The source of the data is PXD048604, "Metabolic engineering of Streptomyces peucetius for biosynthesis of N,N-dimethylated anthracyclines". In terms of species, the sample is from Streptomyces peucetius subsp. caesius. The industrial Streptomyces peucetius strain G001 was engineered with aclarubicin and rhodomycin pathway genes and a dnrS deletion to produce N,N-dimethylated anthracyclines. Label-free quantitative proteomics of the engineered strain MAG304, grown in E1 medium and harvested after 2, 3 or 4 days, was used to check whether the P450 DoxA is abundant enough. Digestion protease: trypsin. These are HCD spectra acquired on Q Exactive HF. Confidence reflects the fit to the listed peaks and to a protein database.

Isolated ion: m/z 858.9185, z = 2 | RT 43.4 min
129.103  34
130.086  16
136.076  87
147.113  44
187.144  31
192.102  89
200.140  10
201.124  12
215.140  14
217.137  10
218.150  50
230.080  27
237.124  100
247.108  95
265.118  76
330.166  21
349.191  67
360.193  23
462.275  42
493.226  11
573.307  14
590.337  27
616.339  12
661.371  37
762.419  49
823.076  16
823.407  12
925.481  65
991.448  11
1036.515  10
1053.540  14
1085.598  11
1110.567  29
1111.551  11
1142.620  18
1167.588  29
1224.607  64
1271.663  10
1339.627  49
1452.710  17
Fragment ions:
- 147.113: y(1)
- 218.150: y(2)
- 349.191: y(3)
- 462.275: y(4)
- 590.337: y(5)
- 661.371: y(6)
- 762.419: y(7)
- 925.481: y(8)
- 1053.540: y(9)
- 1110.567: y(10)
- 1167.588: y(11)
- 1224.607: y(12)
- 1339.627: y(13)
- 1452.710: y(14)
- 265.118: b(2)
- 493.226: b(4)
- 129.103: y(1)-H2O
- 130.086: y(1)-NH3
- 200.140: y(2)-H2O
- 201.124: y(2)-NH3
- 573.307: y(5)-NH3
- 1036.515: y(9)-NH3
- 247.108: b(2)-H2O
- 360.193: b(3)-H2O
- 237.124: a(2)
- 187.144: internal-TL-CO
- 215.140: internal-TL
- 330.166: internal-TLD
- 136.076: immonium Y
Match: YTLDGGGQYTAQIMAK
Reliability: secure
Runners-up: none
Chemical formula: C75H117N19O25S | Monoisotopic mass: 1715.8189 Da | Mass error: +2.1 ppm | Explained intensity: 83% | Organism: Streptomyces peucetius | Neutral mass: 1715.822 Da